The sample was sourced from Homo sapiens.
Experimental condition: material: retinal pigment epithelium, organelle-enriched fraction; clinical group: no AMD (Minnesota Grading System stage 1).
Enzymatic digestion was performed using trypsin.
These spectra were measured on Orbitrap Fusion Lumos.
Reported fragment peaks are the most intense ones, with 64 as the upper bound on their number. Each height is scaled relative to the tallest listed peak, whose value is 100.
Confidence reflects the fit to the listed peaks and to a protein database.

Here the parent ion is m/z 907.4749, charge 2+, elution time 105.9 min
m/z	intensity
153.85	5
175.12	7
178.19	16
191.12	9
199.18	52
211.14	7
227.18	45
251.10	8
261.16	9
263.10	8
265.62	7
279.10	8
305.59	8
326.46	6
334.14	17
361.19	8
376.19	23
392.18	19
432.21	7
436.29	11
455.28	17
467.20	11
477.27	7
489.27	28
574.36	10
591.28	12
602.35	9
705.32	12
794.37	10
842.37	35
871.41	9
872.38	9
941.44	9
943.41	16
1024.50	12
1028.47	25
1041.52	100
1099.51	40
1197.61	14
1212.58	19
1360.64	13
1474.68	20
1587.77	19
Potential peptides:
- LIIDFLASVHNTDNNK - very high
Intensity explained: 52%
Bonds covered: 11 of 15
Taxon: Homo sapiens
Neutral mass: 1812.935 Da
Interpreted peaks:
153.85	5	unassigned
175.12	7	unassigned
178.19	16	unassigned
191.12	9	unassigned
199.18	52	a2
211.14	7	unassigned
227.18	45	b2
251.10	8	unassigned
261.16	9	y2
263.10	8	int. DF
265.62	7	unassigned
279.10	8	unassigned
305.59	8	unassigned
326.46	6	unassigned
334.14	17	unassigned
361.19	8	unassigned
376.19	23	int. IDF
392.18	19	unassigned
432.21	7	unassigned
436.29	11	unassigned
455.28	17	b4
467.20	11	unassigned
477.27	7	unassigned
489.27	28	int. IIDF
574.36	10	unassigned
591.28	12	y5
602.35	9	b5
705.32	12	y6
794.37	10	unassigned
842.37	35	y7
871.41	9	unassigned
872.38	9	unassigned
941.44	9	y8
943.41	16	unassigned
1024.50	12	unassigned
1028.47	25	y9
1041.52	100	unassigned
1099.51	40	y10
1197.61	14	unassigned
1212.58	19	y11
1360.64	13	unassigned
1474.68	20	y13
1587.77	19	y14